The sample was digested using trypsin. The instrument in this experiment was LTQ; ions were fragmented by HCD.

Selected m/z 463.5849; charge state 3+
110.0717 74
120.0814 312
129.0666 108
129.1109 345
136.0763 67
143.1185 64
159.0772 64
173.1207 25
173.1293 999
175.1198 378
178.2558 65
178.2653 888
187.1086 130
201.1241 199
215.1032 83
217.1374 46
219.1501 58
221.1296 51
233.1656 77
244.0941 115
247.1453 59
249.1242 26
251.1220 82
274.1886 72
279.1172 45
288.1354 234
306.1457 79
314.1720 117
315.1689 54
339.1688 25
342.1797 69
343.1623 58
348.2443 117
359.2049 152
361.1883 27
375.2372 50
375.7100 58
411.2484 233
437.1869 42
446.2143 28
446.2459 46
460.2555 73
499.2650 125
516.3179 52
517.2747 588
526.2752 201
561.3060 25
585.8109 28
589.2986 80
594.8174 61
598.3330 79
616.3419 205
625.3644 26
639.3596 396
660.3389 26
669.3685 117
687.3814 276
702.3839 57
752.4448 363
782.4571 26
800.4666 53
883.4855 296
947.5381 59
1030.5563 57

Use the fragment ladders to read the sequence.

Taking the precursor at m/z 463.5849 with its charge of 3+, we get a neutral mass of 1387.733 Da.

The y series goes from the C-terminus, and its starting value is water plus a proton (19.018):
y1 175.1198: +156.1020 = R
y2 274.1886: +99.0688 = V
y3 411.2484: +137.0598 = H
y4 526.2752: +115.0268 = D
y5 639.3596: +113.0844 = L/I
y6 752.4448: +113.0852 = L/I
y7 883.4855: +131.0407 = M
y8 1030.5563: +147.0708 = F
Last y ion to MH+: 358.18 = an unassigned stretch

Together the steps give <gap 358.18>FMLLDHVR, with each open stretch written as its mass. L stands for leucine or isoleucine, which have the same mass.

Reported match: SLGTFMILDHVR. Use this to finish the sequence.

SLGT accounts for the 358.18 gap (calc. 358.185).
The whole peptide comes to 1387.728 Da, against 1387.733 measured.

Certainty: secure, 99%
Peak annotations:
* 175.12 = y1
* 274.19 = y2
* 411.25 = y3
* 526.28 = y4
* 639.36 = y5
* 752.44 = y6
* 883.49 = y7
* 1030.56 = y8
* 594.82 = y10^2
* 201.12 = b2
* 585.81 = y10-H2O^2
* 173.13 = a2
* 159.08 = internal GT
* 221.13 = internal TF-CO
* 249.12 = internal TF
* 251.12 = internal FM-CO
* 279.12 = internal FM
* 288.14 = internal GTF-H2O
* 306.15 = internal GTF
* 437.19 = internal GTFM
* 110.07 = H immonium
* 120.08 = F immonium